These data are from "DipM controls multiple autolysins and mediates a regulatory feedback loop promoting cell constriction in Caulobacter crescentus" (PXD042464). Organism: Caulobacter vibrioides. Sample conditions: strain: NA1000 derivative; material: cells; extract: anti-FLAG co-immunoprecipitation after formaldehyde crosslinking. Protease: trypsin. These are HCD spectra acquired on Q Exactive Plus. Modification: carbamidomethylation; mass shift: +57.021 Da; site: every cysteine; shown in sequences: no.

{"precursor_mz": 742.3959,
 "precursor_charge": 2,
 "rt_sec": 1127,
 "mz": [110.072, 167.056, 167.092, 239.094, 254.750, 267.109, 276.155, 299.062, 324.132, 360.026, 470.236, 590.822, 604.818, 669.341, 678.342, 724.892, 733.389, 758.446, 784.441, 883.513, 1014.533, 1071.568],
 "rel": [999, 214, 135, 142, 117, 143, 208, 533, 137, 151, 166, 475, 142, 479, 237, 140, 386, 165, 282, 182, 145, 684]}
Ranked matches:
1) FRGQPVVVMGHEK (99%)
PTMs: none | Formula: C66H106N20O17S | Theoretical neutral mass: 1482.7766 Da | Error: +0.5 ppm | Matched intensity: 61% | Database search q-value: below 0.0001 | Protein: Acetyl-coenzyme A carboxylase carboxyl transferase subunit alpha (accA, B8H2N7) | Residues: 106-118 | Taxon: Caulobacter vibrioides
Assignments:
H immonium: 110.072
b10: 1071.568
b12^2: 669.341
precursor-H2O^2: 733.389
b7: 784.441
y2: 276.155
b8: 883.513
y4: 470.236
internal HE: 267.109
b11^2: 604.818
internal GHE: 324.132